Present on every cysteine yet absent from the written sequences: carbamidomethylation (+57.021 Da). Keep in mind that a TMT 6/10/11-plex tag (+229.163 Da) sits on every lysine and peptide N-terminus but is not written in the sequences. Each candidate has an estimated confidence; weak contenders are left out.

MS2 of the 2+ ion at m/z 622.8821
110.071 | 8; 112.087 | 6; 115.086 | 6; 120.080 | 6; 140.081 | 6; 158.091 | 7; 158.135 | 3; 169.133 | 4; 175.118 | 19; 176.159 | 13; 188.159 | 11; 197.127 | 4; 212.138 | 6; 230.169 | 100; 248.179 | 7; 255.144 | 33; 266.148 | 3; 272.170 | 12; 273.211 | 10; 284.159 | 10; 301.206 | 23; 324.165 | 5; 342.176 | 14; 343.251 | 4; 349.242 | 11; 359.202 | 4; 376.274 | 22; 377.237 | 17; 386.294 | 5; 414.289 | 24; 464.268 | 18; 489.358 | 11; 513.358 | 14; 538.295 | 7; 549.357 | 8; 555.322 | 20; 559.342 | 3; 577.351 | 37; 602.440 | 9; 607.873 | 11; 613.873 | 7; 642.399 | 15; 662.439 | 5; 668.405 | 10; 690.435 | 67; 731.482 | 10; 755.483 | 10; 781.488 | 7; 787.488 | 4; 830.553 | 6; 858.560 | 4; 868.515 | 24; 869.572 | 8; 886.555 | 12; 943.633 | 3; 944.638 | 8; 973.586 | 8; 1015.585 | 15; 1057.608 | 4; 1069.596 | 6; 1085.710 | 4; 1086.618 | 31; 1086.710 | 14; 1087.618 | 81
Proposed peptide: FSLLPVSPR
Certainty: secure
Modifications: only the fixed ones | Chemical formula: C56[13C]4H98N13[15N]O14 | Precursor mass error: +0.4 ppm | Matched intensity: 53% | Protein match: MAM domain-containing protein (NEMVEDRAFT_v1g224599, A7TAQ6) | Residues: 50-58 | Organism: Nematostella vectensis | Residues whose order the peaks leave open: none
Identified fragments: 112.087 immonium R-NH3; 120.080 immonium F; 158.091 y1-NH3+; 175.118 y1+; 230.169 intact tag; 255.144 y2-NH3+; 266.148 int(PVS-H2O); 272.170 y2+; 284.159 int(PVS); 342.176 y3-NH3+; 349.242 a1+; 359.202 y3+; 377.237 b1+; 464.268 b2+; 538.295 y5-NH3+; 549.357 a3+; 555.322 y5+; 559.342 b3-H2O+; 577.351 b3+; 613.873 precursor-H2O++; 662.439 a4+; 668.405 y6+; 690.435 b4+; 781.488 y7+; 787.488 b5+; 858.560 a6+; 868.515 y8+; 886.555 b6+; 973.586 b7+

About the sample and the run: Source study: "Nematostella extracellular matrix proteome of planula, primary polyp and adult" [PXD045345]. The origin of the sample is Nematostella vectensis. Sample conditions: material: decellularized mesoglea (extracellular matrix). The digestion used trypsin. Instrument: Q Exactive.